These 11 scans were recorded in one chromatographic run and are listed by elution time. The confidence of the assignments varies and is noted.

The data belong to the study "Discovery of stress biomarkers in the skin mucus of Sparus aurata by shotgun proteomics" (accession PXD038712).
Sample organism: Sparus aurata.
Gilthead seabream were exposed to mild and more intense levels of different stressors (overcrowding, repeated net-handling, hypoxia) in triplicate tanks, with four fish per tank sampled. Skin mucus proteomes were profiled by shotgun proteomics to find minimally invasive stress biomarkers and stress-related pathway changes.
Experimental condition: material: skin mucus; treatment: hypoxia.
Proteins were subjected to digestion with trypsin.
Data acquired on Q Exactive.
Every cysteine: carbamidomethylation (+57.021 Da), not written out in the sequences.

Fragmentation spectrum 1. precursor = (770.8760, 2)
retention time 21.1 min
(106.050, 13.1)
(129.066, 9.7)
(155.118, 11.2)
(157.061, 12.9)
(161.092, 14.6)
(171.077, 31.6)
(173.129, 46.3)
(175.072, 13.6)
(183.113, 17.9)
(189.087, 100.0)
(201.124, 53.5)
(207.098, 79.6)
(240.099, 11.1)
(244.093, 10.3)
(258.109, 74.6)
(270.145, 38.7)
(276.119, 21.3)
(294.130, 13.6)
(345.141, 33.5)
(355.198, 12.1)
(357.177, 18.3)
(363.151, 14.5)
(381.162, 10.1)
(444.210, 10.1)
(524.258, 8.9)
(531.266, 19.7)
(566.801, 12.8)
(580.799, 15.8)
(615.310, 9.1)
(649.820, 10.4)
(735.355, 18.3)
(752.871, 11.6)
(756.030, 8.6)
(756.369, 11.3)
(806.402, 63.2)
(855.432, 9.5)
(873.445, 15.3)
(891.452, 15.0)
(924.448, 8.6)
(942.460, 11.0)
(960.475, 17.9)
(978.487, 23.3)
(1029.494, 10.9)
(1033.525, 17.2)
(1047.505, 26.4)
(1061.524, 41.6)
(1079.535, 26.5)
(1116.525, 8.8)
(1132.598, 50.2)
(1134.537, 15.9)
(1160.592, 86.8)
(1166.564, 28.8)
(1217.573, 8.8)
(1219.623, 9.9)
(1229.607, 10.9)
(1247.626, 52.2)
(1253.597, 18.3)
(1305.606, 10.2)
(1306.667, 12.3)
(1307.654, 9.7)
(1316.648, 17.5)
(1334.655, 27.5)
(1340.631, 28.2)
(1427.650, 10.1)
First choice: not identified

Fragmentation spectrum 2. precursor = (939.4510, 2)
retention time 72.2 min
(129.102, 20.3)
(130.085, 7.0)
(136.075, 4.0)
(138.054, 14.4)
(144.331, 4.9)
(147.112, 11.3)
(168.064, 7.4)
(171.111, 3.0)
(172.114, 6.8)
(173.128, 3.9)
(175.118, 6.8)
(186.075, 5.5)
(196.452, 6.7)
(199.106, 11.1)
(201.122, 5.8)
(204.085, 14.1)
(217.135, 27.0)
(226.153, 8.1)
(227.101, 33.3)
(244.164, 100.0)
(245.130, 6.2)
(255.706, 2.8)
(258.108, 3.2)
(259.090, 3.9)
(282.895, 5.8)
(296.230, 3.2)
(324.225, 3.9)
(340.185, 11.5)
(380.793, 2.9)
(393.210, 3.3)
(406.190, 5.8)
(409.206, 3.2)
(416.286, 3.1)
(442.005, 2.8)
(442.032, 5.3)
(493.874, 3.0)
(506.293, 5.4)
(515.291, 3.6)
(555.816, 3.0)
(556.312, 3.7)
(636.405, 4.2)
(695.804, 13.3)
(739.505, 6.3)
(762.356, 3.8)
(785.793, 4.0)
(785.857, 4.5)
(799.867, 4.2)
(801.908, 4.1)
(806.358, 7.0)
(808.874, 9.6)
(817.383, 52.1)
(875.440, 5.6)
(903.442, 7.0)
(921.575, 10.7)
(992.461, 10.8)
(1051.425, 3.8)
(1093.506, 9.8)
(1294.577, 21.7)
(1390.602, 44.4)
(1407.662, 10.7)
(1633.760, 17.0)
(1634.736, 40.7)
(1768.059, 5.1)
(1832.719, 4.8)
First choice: MIPELSNTSVCMRDPK
Confidence: 99%
Mass error: +1.6 ppm
Bond coverage: 9 of 15
Ions assigned:
y1: 147.112
y2: 244.164
y4: 515.291
y6: 806.358
y8: 992.461
y9: 1093.506
y11: 1294.577
y12: 1407.662
y14: 1633.760
y14^2+: 817.383
b2: 245.130
b14: 1634.736
y1-18: 129.102
y1-17: 130.085
y2-18: 226.153
a2: 217.135
LS-28 internal: 173.128
PE-28 internal: 199.106
LS internal: 201.122
PE internal: 227.101
IPE internal: 340.185

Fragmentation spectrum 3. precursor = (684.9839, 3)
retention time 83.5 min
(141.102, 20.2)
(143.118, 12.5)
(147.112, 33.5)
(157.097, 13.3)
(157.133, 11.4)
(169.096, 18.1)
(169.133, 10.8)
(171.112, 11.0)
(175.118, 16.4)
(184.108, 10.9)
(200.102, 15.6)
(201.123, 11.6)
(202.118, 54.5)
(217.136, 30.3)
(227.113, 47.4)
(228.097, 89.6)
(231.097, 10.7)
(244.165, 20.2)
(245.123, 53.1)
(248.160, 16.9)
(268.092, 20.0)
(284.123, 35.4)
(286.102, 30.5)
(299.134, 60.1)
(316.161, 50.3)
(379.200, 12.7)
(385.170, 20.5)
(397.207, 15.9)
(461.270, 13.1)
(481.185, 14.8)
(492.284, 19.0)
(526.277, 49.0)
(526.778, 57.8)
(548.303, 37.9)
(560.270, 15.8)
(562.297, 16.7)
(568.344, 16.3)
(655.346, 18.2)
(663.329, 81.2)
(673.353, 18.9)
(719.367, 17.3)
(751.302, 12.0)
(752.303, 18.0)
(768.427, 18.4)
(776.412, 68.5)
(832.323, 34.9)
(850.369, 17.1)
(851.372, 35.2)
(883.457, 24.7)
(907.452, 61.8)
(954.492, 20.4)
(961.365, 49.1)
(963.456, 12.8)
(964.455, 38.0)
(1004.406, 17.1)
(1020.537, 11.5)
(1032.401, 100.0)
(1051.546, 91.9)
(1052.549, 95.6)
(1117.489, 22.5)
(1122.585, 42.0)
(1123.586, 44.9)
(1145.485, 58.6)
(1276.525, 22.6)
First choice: no confident match

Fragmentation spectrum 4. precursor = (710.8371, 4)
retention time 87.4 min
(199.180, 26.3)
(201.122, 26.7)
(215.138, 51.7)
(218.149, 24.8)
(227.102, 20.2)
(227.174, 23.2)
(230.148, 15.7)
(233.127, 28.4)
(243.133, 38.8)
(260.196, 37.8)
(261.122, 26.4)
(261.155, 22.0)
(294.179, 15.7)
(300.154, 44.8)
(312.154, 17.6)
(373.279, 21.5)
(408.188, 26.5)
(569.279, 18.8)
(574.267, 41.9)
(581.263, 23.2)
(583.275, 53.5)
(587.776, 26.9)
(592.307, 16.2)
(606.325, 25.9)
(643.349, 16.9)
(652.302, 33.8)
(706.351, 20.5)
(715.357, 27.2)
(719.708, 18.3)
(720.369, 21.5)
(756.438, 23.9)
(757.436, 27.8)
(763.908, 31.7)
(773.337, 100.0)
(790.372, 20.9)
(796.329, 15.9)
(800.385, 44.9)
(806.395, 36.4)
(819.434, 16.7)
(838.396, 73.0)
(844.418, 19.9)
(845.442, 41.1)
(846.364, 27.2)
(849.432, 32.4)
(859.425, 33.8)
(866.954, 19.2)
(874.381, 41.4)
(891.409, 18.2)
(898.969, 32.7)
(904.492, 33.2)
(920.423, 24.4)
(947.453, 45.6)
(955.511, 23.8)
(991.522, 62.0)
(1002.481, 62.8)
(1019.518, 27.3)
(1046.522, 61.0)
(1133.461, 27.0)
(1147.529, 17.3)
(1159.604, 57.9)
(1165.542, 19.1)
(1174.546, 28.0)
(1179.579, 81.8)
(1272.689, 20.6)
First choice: SADDRLDTKYPYVCHAELNAIM[Oxidation]NK
Confidence: 90%
Mass error: -2.7 ppm
Bond coverage: 10 of 23
Ions assigned:
y2: 261.155
y3: 408.188
y5: 592.307
y6: 706.351
y7: 819.434
y9: 1019.518
y14^2+: 838.396
b7: 773.337
b8: 874.381
b9: 1002.481
b10: 1165.542
b10^2+: 583.275
y9-64: 955.511
y14-64^2+: 806.395
b10-18: 1147.529
b10-18^2+: 574.267

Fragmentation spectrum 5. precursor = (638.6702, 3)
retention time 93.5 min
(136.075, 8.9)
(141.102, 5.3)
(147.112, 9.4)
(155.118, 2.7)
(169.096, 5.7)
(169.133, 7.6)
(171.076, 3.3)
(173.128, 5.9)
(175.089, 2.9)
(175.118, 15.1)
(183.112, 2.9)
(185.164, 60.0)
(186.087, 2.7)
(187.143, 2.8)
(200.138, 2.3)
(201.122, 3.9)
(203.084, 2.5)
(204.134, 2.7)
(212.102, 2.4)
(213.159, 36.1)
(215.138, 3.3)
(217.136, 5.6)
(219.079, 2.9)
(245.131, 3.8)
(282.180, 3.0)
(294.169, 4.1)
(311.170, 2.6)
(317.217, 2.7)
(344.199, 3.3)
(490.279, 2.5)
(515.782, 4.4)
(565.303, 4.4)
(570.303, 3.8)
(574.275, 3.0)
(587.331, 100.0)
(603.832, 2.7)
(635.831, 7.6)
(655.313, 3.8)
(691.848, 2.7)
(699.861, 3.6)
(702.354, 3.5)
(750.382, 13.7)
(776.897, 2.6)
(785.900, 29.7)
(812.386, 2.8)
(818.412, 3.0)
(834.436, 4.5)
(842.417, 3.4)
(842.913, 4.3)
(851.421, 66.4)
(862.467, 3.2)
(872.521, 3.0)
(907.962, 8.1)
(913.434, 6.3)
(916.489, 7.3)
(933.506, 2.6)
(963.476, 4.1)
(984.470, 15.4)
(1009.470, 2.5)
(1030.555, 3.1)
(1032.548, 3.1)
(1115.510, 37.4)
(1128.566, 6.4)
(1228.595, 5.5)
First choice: no peptide assigned

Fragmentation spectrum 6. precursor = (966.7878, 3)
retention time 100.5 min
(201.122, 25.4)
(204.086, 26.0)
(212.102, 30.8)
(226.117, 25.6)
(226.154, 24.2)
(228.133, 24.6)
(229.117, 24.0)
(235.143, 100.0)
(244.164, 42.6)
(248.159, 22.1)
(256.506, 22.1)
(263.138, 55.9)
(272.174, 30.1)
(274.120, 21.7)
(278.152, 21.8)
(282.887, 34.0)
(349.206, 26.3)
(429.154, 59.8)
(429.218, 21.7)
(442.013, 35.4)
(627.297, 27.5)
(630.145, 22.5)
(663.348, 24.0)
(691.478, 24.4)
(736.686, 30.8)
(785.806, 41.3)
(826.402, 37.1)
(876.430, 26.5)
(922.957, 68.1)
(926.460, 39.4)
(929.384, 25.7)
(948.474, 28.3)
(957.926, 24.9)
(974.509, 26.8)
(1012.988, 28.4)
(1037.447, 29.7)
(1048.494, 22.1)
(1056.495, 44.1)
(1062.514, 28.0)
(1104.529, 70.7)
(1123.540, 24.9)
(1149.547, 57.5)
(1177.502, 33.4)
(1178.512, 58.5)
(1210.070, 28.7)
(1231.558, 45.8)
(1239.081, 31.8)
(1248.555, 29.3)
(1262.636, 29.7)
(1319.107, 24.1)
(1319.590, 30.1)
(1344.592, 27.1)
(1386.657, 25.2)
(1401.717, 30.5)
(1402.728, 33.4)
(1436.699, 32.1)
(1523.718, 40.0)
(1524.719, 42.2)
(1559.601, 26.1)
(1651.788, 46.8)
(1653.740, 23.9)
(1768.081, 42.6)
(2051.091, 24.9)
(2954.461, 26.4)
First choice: unidentified

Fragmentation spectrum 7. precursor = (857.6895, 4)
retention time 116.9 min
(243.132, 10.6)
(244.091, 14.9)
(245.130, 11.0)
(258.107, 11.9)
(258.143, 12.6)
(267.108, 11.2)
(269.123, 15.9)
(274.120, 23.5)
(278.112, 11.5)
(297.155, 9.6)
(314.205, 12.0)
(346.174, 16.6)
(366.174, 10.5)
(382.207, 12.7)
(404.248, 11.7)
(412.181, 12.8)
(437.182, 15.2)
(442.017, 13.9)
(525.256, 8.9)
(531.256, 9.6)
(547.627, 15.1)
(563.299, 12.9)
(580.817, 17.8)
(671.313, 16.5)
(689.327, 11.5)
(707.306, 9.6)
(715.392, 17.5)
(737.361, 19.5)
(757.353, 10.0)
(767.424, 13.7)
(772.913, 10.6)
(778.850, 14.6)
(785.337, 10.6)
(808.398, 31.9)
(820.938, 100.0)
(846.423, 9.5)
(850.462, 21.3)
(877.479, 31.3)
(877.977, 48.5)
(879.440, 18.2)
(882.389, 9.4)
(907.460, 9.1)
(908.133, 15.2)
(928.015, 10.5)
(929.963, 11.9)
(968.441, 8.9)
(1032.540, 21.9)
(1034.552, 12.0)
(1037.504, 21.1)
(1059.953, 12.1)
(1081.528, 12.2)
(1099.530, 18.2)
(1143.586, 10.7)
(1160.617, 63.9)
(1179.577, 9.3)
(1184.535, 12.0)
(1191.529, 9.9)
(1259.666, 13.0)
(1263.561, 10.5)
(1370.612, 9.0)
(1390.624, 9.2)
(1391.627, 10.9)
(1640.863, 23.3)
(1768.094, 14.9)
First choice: unknown

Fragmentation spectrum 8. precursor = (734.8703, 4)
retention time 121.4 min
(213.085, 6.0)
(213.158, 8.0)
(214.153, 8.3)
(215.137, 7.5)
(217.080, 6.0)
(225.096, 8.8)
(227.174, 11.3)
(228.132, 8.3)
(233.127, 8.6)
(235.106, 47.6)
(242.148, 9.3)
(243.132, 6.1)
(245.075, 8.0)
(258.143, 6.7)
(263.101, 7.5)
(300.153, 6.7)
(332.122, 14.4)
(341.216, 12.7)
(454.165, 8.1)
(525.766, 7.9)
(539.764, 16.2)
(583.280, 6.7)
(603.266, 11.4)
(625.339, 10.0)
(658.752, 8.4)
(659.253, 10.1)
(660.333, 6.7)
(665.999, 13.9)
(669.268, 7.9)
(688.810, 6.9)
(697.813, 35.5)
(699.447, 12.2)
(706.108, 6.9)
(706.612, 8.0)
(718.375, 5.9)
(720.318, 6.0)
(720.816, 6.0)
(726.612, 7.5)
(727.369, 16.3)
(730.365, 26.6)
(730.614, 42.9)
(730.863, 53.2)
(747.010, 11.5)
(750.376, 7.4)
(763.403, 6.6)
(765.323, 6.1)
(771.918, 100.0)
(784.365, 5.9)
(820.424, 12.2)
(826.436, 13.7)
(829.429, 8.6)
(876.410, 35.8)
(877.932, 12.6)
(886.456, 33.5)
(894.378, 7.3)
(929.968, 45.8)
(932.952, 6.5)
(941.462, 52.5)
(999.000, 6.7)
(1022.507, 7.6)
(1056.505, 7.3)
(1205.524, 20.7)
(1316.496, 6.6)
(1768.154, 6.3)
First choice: no peptide assigned

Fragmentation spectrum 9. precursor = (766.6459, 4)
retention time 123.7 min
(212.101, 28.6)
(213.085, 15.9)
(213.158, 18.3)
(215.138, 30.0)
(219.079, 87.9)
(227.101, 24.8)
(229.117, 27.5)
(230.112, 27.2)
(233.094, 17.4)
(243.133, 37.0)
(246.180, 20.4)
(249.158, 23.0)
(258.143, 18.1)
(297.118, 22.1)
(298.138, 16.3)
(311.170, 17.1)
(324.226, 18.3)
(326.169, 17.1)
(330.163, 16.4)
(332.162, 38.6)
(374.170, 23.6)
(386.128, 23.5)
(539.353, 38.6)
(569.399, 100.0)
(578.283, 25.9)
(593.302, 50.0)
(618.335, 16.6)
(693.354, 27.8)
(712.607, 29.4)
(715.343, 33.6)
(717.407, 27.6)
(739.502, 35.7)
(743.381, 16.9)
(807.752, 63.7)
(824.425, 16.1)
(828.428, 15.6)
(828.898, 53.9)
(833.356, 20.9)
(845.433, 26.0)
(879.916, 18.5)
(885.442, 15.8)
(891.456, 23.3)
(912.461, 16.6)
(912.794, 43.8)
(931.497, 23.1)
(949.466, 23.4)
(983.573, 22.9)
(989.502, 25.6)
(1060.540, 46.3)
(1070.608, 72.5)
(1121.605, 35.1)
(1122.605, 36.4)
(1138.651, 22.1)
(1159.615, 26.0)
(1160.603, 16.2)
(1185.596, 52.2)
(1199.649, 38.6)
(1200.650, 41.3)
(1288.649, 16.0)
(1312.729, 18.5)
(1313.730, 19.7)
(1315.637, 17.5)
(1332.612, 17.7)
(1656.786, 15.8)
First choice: VTQGQEPPHLMSLFQGKPM[Oxidation]IIHTGGTSR
Confidence: 60%
Ions assigned:
y6: 578.283
y7: 715.343
y8: 828.428
y11: 1185.596
y11^2+: 593.302
y22^3+: 807.752
y25^3+: 912.461
y11-64: 1121.605
b3-18: 311.170
y25^3+ iso1: 912.794
y11-64 iso1: 1122.605

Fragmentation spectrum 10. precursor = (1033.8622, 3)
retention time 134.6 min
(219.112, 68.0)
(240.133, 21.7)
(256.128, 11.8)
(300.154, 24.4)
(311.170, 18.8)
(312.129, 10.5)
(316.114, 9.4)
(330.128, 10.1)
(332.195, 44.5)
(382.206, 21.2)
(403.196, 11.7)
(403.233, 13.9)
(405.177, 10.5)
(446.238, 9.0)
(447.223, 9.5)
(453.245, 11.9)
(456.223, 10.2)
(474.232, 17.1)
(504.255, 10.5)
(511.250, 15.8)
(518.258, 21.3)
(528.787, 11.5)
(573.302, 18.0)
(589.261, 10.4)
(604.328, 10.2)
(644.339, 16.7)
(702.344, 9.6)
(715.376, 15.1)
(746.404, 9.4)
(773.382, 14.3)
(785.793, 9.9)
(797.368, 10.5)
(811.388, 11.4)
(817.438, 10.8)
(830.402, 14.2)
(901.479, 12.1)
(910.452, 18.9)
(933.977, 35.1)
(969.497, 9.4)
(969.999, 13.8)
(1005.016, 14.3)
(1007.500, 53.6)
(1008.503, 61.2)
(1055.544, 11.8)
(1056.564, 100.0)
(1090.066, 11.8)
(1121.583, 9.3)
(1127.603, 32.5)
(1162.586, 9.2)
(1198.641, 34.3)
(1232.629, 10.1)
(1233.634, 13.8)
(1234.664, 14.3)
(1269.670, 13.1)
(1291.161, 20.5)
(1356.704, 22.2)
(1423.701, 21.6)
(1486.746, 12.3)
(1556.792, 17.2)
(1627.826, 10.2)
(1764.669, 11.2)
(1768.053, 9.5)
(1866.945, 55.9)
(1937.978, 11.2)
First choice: no reliable match

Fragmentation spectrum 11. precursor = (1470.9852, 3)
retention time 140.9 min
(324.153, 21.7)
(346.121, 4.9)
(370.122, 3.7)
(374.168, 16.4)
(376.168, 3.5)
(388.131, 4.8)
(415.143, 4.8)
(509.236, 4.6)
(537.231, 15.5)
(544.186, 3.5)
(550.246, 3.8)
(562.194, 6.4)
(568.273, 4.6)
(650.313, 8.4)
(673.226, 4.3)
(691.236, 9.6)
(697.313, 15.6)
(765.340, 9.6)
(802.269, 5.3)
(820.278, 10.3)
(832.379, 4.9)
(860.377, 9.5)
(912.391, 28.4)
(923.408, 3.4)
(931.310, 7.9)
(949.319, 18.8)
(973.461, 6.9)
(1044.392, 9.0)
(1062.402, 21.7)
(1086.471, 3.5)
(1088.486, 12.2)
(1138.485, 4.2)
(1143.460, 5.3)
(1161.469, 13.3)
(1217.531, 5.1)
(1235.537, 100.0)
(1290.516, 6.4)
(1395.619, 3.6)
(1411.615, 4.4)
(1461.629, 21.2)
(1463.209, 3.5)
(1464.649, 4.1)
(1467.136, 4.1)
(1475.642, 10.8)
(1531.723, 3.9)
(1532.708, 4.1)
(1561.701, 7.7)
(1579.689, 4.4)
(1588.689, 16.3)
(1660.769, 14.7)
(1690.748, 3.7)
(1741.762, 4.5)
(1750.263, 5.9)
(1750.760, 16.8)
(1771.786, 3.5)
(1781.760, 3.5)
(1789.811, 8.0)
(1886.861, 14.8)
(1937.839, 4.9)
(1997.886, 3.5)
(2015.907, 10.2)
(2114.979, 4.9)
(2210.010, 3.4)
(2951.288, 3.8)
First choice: DTSEEEEELVEPVSAHGPKIEEEEQEPEPPEPFEYIDE
Confidence: 90%
Mass error: +2.3 ppm
Bond coverage: 13 of 37
Ions assigned:
y3: 376.168
y7: 912.391
y9: 1138.485
y10: 1235.537
y12: 1461.629
b5: 562.194
b6: 691.236
b7: 820.278
b8: 949.319
b9: 1062.402
b10: 1161.469
b11: 1290.516
b16: 1781.760
b26^2+: 1475.642
b28^2+: 1588.689
b31^2+: 1750.263
y10-18: 1217.531
b4-18: 415.143
b5-18: 544.186
b6-18: 673.226
b7-18: 802.269
b8-18: 931.310
b9-18: 1044.392
b10-18: 1143.460
b26-17^2+: 1467.136
b28-18^2+: 1579.689
PEP internal: 324.153
SEE internal: 346.121
EEE-18 internal: 370.122
EPF internal: 374.168
EEE internal: 388.131
PFEY internal: 537.231
PEPPE internal: 550.246
PPEPF internal: 568.273
PFEYI internal: 650.313
PPEPFE internal: 697.313
PFEYID internal: 765.340
b31^2+ iso1: 1750.760